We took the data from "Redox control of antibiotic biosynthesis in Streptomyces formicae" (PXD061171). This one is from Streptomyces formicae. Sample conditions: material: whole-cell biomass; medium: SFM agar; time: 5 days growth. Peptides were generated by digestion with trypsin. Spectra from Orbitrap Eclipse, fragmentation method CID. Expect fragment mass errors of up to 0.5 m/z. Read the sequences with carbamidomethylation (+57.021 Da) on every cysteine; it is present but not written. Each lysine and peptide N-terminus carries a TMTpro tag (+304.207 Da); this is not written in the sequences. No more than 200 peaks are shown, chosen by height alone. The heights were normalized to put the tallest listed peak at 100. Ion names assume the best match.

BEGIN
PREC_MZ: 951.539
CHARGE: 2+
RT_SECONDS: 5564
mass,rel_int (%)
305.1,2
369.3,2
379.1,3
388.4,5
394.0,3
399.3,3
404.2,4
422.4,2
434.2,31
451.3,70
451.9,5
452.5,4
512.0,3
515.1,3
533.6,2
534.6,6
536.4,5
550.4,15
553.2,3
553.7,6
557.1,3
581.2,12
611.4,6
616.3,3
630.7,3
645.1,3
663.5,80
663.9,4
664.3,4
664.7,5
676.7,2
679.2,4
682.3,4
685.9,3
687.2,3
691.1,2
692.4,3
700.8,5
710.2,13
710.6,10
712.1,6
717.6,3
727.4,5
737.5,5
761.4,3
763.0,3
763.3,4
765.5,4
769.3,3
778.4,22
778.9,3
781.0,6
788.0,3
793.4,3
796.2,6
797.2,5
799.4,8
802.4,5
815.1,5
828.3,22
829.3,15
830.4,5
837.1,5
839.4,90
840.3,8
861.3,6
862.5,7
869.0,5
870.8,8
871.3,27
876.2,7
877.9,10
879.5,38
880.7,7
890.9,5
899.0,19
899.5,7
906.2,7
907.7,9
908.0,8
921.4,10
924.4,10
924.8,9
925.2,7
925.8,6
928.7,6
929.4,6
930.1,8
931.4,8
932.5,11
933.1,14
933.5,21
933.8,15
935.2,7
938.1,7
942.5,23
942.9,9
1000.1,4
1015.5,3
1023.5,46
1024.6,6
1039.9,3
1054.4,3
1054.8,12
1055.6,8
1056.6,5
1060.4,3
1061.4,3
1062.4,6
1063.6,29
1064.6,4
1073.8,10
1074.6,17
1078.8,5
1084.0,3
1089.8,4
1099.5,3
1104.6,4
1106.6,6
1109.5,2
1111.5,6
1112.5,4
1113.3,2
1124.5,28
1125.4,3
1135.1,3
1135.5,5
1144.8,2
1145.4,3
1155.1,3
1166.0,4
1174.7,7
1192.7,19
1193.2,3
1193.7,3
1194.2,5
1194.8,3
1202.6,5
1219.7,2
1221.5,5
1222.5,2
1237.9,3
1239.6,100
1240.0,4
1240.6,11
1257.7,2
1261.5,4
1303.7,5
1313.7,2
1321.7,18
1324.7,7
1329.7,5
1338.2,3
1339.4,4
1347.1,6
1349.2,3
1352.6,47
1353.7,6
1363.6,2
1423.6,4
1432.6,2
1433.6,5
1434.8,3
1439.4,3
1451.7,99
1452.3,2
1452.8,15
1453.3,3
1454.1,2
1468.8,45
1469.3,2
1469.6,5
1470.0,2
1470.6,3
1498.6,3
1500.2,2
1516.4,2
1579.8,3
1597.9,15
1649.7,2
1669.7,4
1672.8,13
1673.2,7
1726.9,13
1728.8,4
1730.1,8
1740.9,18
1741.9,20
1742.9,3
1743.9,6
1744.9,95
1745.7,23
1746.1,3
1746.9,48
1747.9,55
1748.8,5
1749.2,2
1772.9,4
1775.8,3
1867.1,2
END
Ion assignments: 434.2 -> b1, 451.3 -> y1, 550.4 -> y2, 581.2 -> b2, 663.5 -> y3, 682.3 -> a3, 692.4 -> b3-H2O, 710.2 -> b3, 761.4 -> y4-NH3, 778.4 -> y4, 839.4 -> b4, 840.3 -> b4 13C, 862.5 -> y5-NH3, 879.5 -> y5, 880.7 -> y5 13C, 932.5 -> y6-H2O, 933.5 -> y6-NH3, 942.5 -> precursor-H2O²⁺, 1023.5 -> b6, 1024.6 -> b6 13C, 1063.6 -> y7, 1064.6 -> y7 13C, 1106.6 -> b7-H2O, 1124.5 -> b7, 1125.4 -> b7 13C, 1192.7 -> y8, 1239.6 -> b8, 1321.7 -> y9, 1352.6 -> b9, 1353.7 -> b9 13C, 1451.7 -> b10, 1468.8 -> y10
Peptide candidates:
  EFEEIATDLVK (99%)
Theoretical neutral mass: 1901.0643 Da
Matched intensity: 45%
Backbone bonds with an ion: 9 of 10
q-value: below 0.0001
Protein match: TraB protein (KY5_2571, A0A291Q7A6)
Residues: 528-538
Protein's organism: Streptomyces formicae
Observed mass: 1901.063 Da